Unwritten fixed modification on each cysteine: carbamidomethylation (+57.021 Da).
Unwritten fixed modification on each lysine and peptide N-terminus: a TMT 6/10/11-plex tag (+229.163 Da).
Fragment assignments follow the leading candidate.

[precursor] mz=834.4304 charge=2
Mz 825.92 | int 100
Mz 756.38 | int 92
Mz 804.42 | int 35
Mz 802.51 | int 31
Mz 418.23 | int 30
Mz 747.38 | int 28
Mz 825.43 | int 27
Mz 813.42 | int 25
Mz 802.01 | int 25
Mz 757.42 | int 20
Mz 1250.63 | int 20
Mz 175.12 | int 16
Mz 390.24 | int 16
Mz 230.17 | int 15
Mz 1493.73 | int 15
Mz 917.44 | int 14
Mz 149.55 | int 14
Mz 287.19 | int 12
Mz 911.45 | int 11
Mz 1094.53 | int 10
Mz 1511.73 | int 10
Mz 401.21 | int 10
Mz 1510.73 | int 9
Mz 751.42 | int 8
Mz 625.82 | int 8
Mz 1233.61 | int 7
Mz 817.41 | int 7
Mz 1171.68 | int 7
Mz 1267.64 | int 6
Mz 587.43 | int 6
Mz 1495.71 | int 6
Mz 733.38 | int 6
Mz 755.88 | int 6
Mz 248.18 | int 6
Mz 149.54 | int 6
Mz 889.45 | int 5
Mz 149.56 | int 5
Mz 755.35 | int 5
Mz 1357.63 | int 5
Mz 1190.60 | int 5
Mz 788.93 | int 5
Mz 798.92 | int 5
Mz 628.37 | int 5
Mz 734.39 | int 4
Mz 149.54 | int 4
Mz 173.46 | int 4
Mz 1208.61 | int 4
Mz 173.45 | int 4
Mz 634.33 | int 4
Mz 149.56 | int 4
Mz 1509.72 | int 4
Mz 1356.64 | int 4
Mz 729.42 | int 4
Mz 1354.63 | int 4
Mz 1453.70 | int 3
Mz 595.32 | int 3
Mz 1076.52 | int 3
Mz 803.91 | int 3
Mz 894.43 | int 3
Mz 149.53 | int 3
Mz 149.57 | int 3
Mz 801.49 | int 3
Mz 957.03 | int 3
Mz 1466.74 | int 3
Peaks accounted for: 175.12 is y1 +R | 401.21 is y3 +PE | 751.42 is y6 +PPR | 911.45 is y7 +C | 1250.63 is y10 +PLE | 625.82 is y10++ | 287.19 is b1 +G | 418.23 is b2 +M | 628.37 is b4 +PL | 757.42 is b5 +E | 917.44 is b6 +C | 1267.64 is b9 +PPR | 634.33 is b9++ | 1493.73 is b11 +PE | 747.38 is b11++ | 734.39 is y6-NH3 | 894.43 is y7-NH3 | 1233.61 is y10-NH3 | 390.24 is a2 | 729.42 is a5 | 889.45 is a6 | 825.43 is precursor-H2O++ | 825.92 is precursor-NH3++ | 230.17 is whole tag
Top hit: GMPLECPPRPER, 99%
PTMs: only the fixed ones
Theoretical neutral mass: 1666.8486 Da
Precursor error: -1.4 ppm
Share of listed intensity explained: 50%
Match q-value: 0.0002
Source protein: Sperm microtubule inner protein 6 (SPMIP6, Q8NCR6)
Precursor neutral mass: 1666.846 Da

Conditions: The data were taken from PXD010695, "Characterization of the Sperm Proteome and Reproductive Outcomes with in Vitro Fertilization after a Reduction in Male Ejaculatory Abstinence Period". Taxon: Homo sapiens. Sample details: material: sperm from semen; clinical group: normal. Proteins were proteolysed with trypsin. For these measurements the instrument was Orbitrap Fusion and fragmentation was done by HCD.